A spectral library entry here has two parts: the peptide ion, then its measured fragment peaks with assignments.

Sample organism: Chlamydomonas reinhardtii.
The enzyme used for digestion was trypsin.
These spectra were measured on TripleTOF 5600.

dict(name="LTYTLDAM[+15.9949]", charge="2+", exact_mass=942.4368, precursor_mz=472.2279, moz=[136.072, 136.072, 142.116, 166.043, 166.048, 173.091, 187.133, 187.138, 187.143, 187.158, 192.100, 197.125, 201.126, 215.136, 215.137, 215.145, 229.112, 237.078, 237.085, 237.091, 237.120, 244.125, 247.102, 253.107, 265.114, 265.115, 288.110, 310.211, 330.156, 334.101, 348.151, 348.156, 352.109, 352.115, 352.122, 360.184, 360.192, 360.198, 361.230, 366.156, 378.205, 401.196, 438.221, 447.197, 448.276, 448.303, 451.277, 461.243, 463.213, 465.191, 465.215, 466.233, 479.253, 484.244, 484.319, 493.231, 493.232, 525.262, 525.273, 536.274, 553.836, 553.859, 556.328, 557.325, 566.251, 597.320, 647.287, 647.301, 648.326, 659.325, 665.301, 665.317, 665.325, 665.336, 671.341, 689.375, 711.296, 711.319, 729.302, 729.310, 729.318, 729.333, 729.340, 742.395, 760.372, 760.391, 760.395, 760.422, 778.411], relInt=[12, 12, 12, 37, 100, 12, 25, 37, 25, 12, 12, 12, 12, 25, 25, 25, 25, 12, 62, 75, 12, 12, 25, 12, 25, 25, 12, 12, 12, 12, 12, 12, 25, 37, 62, 25, 12, 25, 12, 12, 25, 12, 12, 25, 12, 12, 12, 25, 12, 12, 12, 12, 12, 12, 12, 12, 12, 12, 12, 12, 12, 12, 12, 12, 12, 12, 25, 12, 12, 12, 12, 12, 25, 12, 12, 12, 12, 12, 12, 12, 25, 12, 25, 12, 12, 12, 12, 12, 12], label=["", "", "", "", "", "", "", "", "a2", "", "", "b2-H2O", "", "", "b2", "", "", "", "", "y2", "", "", "", "", "", "", "", "", "", "y3-H2O", "", "", "", "y3", "", "", "b3-H2O", "", "", "", "b3", "", "", "y4-H2O", "", "", "", "b4-H2O", "precursor-H2O++", "", "", "", "b4", "", "", "internal YTLD", "", "", "", "", "", "", "", "", "y5", "", "", "", "", "", "", "y6-CH4SO", "", "", "", "", "y6-H2O", "", "", "y6", "", "", "", "", "", "b7-H2O", "", "", "b7"])
Reliability: near certain, 99%

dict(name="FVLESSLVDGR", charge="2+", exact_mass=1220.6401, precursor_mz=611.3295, moz=[120.077, 155.083, 158.083, 215.105, 215.138, 219.146, 229.126, 230.112, 232.136, 239.134, 243.133, 247.140, 247.160, 248.138, 258.115, 269.118, 270.138, 276.157, 312.128, 330.134, 330.170, 347.170, 359.179, 360.227, 361.237, 376.188, 399.189, 446.235, 447.229, 488.273, 489.270, 498.246, 502.261, 559.329, 576.319, 646.358, 715.361, 716.378, 733.389, 776.401, 820.441, 844.431, 862.435, 939.484, 957.516, 958.519, 975.519, 1074.574, 1074.630, 1146.457], relInt=[33, 2, 1, 1, 5, 38, 1, 1, 25, 1, 3, 20, 2, 1, 1, 1, 1, 1, 1, 2, 1, 3, 1, 2, 1, 1, 2, 9, 1, 1, 3, 1, 1, 4, 1, 14, 1, 1, 58, 1, 1, 2, 40, 1, 1, 1, 100, 1, 1, 1], label=["", "", "", "internal VD", "internal LE-CO", "a2", "", "", "y2", "", "internal LE", "b2", "", "", "", "", "", "", "", "", "", "y3", "", "b3", "", "", "", "y4", "", "", "b4", "", "", "y5", "", "y6", "y7-H2O", "", "y7", "", "", "y8-H2O", "y8", "", "y9-H2O", "y9-H2O M+1", "y9", "y10", "", ""])
Reliability: near certain, 99%